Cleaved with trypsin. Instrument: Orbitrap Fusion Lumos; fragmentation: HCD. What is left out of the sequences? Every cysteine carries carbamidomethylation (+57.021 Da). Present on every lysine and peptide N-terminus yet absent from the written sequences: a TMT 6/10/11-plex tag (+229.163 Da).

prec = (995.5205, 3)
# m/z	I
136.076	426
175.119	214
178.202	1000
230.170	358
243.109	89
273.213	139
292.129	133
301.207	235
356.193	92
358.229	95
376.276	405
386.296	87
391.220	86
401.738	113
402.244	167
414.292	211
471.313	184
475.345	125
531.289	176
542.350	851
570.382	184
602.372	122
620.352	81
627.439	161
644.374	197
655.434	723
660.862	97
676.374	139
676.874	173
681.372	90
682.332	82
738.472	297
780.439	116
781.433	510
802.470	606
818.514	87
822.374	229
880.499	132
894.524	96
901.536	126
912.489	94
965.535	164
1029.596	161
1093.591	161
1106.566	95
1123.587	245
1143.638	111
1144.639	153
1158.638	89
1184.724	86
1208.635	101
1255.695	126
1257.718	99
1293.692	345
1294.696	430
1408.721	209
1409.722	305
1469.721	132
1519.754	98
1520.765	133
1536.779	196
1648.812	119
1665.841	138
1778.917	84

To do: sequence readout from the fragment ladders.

Precursor record: m/z 995.5205 | charge 3+ | neutral mass 2983.540 Da.

Series: y; read from: C-terminus; start: water plus a proton (19.018):
y1 175.119: +156.101 = R
y3 402.244: +227.125 = possibly A + R, or L/I + N, or Q + V
y4 531.289: +129.045 = E
y5 644.374: +113.085 = L/I
y6 781.433: +137.059 = H
y7 880.499: +99.066 = V
y9 1123.587: +243.088 = possibly D + Q, or E + N, or G + W
y11 1293.692: +170.105 = possibly A + V, or G + L/I
y12 1408.721: +115.029 = D
y13 1536.779: +128.058 = Q
Last y ion to whole peptide (MH+): 1447.77 = a gap, left open

b ions read from the N-terminal end; the starting point is a proton (1.007):
b1 301.207: +300.200 = A with the terminal +229.16
b2 414.292: +113.085 = L/I
b3 542.350: +128.058 = Q
b4 655.434: +113.084 = L/I
b5 802.470: +147.036 = M(+15.99)
b6 965.535: +163.065 = Y
b7 1093.591: +128.056 = Q

Given the precursor mass, the b ion at 1093.591 and the y ion at 1536.779 break bonds that are 355.18 apart: a gap, left open

These steps get as far as ALQLM[Oxidation]YQ[355.18 Da]QD[170.105 Da][243.088 Da]VHLE[227.125 Da]R, leaving the gaps open. Each L may be isoleucine.

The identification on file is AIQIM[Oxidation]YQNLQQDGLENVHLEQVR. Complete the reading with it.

355.18 = NLQ (calculated 355.186)
170.105 = GL (calculated 170.106)
243.088 = EN (calculated 243.086)
227.125 = QV (calculated 227.127)
Whole peptide: calculated 2983.539 Da, measured 2983.540.

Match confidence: 0.99
Fragment annotation: b3 542.350; b4 655.434; b5 802.470; y6 781.433; y11 iso1 1294.696; imm. Y 136.076; whole tag 230.170; y11 1293.692; y12 iso1 1409.722; b5-CH4SO 738.472; y9 1123.587; b1 301.207; y1 175.119; b2 414.292; y12 1408.721; y5 644.374; y13 1536.779; y4 531.289; y3 402.244; b6 965.535; b7 1093.591; a4 627.439; b7-CH4SO 1029.596; b8-CH4SO iso1 1144.639; a1 273.213; internal YQ 292.129; y13-NH3 iso1 1520.765; y7 880.499; b6-CH4SO 901.536; b8-CH4SO 1143.638; y13-NH3 1519.754; y9-NH3 1106.566; internal QNL 356.193; internal QN 243.109; a2 386.296; y6++ 391.220